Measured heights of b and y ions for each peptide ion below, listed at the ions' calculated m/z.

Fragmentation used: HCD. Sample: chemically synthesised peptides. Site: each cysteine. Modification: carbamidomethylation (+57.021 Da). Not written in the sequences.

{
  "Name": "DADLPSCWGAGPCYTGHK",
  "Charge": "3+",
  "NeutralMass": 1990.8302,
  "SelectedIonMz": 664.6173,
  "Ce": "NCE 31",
  "peakList": [[147.113,7.1,"y1"],[187.071,46.6,"b2"],[284.172,3.5,"y2"],[302.098,100.0,"b3"],[341.193,7.0,"y3"],[415.182,5.1,"b4"],[431.697,5.0,"y7^2"],[442.241,7.3,"y4"],[460.208,3.5,"y8^2"],[524.237,1.9,"y10^2"],[605.304,7.0,"y5"],[617.277,4.5,"y11^2"],[697.292,7.1,"y12^2"],[740.808,6.2,"y13^2"],[765.335,1.9,"y6"],[789.335,59.0,"y14^2"],[845.877,6.4,"y15^2"],[862.388,16.0,"y7"],[903.390,1.4,"y16^2"],[919.409,28.3,"y8"],[990.446,14.4,"y9"],[1047.468,32.3,"y10"],[1233.547,12.8,"y11"]]
}

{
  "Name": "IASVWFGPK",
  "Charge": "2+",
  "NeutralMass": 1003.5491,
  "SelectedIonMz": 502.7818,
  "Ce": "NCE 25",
  "peakList": [[147.113,0.2,"y1"],[185.128,47.7,"b2"],[244.166,2.0,"y2"],[272.160,5.2,"b3"],[301.187,5.2,"y3"],[317.671,0.4,"y5^2"],[367.205,0.5,"y6^2"],[371.229,0.7,"b4"],[410.721,1.9,"y7^2"],[446.240,1.2,"y8^2"],[448.255,5.0,"y4"],[557.308,0.4,"b5"],[634.335,21.3,"y5"],[704.377,0.2,"b6"],[733.403,9.3,"y6"],[761.398,0.1,"b7"],[820.435,100.0,"y7"],[891.472,39.9,"y8"]]
}

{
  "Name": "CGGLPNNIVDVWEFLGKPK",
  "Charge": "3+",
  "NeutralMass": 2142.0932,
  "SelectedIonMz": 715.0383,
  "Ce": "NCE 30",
  "peakList": [[147.113,4.0,"y1"],[218.059,20.8,"b2"],[244.166,23.5,"y2"],[275.081,96.8,"b3"],[372.261,4.2,"y3"],[388.165,20.7,"b4"],[429.282,12.1,"y4"],[502.782,2.9,"y8^2"],[542.366,6.0,"y5"],[552.316,4.0,"y9^2"],[599.261,4.7,"b6"],[609.830,1.6,"y10^2"],[659.364,4.7,"y11^2"],[689.434,15.7,"y6"],[713.304,19.5,"b7"],[772.927,2.7,"y13^2"],[818.477,14.9,"y7"],[826.388,6.7,"b8"],[829.949,4.6,"y14^2"],[878.475,100.0,"y15^2"],[935.017,2.9,"y16^2"],[963.528,5.3,"y17^2"],[992.039,2.9,"y18^2"],[1004.556,22.8,"y8"],[1040.483,6.7,"b10"],[1103.625,8.8,"y9"],[1139.551,4.5,"b11"],[1218.652,24.4,"y10"],[1317.720,26.0,"y11"],[1430.804,1.5,"y12"],[1544.847,1.2,"y13"]]
}

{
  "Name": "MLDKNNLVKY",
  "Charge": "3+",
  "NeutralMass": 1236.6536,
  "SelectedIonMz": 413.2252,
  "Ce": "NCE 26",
  "peakList": [[182.081,26.0,"y1"],[245.132,9.8,"b2"],[310.176,40.9,"y2"],[358.673,2.8,"b6^2"],[409.245,21.4,"y3"],[439.758,14.1,"y7^2"],[497.272,77.9,"y8^2"],[522.329,5.7,"y4"],[553.814,100.0,"y9^2"],[602.297,2.0,"b5"],[636.372,4.4,"y5"],[716.340,8.0,"b6"],[750.414,10.5,"y6"],[829.424,2.0,"b7"],[878.509,3.9,"y7"],[928.492,1.6,"b8"],[993.536,4.6,"y8"]]
}

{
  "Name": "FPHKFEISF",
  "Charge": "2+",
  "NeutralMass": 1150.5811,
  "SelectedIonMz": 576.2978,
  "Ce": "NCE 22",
  "peakList": [[166.086,34.3,"y1"],[245.128,6.6,"b2"],[253.118,22.3,"y2"],[382.187,3.3,"b3"],[450.242,8.0,"b7^2"],[454.237,100.0,"y7^2"],[493.758,19.8,"b8^2"],[502.764,24.5,"y8^2"],[770.408,3.7,"y6"],[786.393,2.9,"b6"],[899.477,14.3,"b7"],[907.467,13.1,"y7"],[1004.520,2.8,"y8"]]
}

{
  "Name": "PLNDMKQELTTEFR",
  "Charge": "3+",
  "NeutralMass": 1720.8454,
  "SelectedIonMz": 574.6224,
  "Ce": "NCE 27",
  "peakList": [[175.119,3.9,"y1"],[211.144,30.3,"b2"],[276.642,1.6,"y4^2"],[322.187,25.6,"y2"],[325.187,8.8,"b3"],[327.166,3.0,"y5^2"],[350.178,0.5,"b6^2"],[383.708,1.1,"y6^2"],[414.208,5.8,"b7^2"],[440.214,21.4,"b4"],[448.230,0.3,"y7^2"],[451.230,9.4,"y3"],[478.729,17.6,"b8^2"],[512.259,4.4,"y8^2"],[535.271,15.0,"b9^2"],[552.278,32.7,"y4"],[571.254,14.3,"b5"],[576.306,11.0,"y9^2"],[585.795,4.6,"b10^2"],[636.319,2.2,"b11^2"],[641.827,28.7,"y10^2"],[653.325,70.4,"y5"],[699.340,24.4,"y11^2"],[699.349,24.4,"b6"],[700.840,2.3,"b12^2"],[756.362,100.0,"y12^2"],[766.409,27.5,"y6"],[812.904,50.0,"y13^2"],[827.408,2.3,"b7"],[895.452,23.0,"y7"],[956.451,4.7,"b8"],[1023.511,15.7,"y8"],[1069.535,2.2,"b9"],[1151.605,3.5,"y9"],[1170.582,0.5,"b10"],[1282.646,0.5,"y10"]]
}